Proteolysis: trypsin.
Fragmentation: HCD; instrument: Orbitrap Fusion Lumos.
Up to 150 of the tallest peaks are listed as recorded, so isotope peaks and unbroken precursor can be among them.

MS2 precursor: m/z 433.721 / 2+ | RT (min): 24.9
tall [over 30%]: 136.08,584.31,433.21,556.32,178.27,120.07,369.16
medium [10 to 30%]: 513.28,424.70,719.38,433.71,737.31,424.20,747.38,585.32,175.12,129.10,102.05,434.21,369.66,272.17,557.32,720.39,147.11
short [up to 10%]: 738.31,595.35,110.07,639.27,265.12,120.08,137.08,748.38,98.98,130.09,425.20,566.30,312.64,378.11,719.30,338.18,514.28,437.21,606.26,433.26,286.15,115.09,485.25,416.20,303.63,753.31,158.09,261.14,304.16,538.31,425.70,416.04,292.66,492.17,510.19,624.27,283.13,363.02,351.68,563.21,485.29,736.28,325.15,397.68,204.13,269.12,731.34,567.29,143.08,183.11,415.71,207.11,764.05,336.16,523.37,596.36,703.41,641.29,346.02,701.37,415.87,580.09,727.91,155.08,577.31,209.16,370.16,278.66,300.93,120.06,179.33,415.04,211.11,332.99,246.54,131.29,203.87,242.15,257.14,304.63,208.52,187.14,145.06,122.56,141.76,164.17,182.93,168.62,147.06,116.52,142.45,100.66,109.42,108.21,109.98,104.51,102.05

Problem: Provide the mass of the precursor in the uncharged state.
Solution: Using (m/z − 1.00728) × 2, the mass is 865.427 Da.

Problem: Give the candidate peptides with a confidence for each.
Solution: ERLNAYT
Confidence: 85%

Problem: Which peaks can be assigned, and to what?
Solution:
m/z 102.05: a1
m/z 120.07: y1
m/z 136.08: imm. Y
m/z 137.08: imm. Y isotope
m/z 257.14: b4++
m/z 265.12: y2-H2O
m/z 269.12: b2-NH3
m/z 283.13: y2
m/z 286.15: b2
m/z 292.66: b5++
m/z 336.16: y3-H2O
m/z 485.29: a4
m/z 513.28: b4
m/z 514.28: b4 isotope
m/z 556.32: a5
m/z 557.32: a5 isotope
m/z 566.30: b5-H2O
m/z 567.29: b5-NH3
m/z 584.31: b5
m/z 585.32: b5 isotope
m/z 719.38: y6-H2O
m/z 720.39: y6-H2O isotope
m/z 747.38: b6
m/z 748.38: b6 isotope

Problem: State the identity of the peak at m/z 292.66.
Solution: The peak at m/z 292.66 belongs to b5++, i.e. the first 5 residues (ERLNA), charge 2+.

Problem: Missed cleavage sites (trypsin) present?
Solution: Number missed: 1, directly after R2.

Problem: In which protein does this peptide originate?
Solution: Neuronal membrane glycoprotein M6-a (GPM6A, A0A8I5MVU4, Papio anubis), residues 272 to 278.

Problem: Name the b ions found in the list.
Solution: b2, b4, b5 and b6.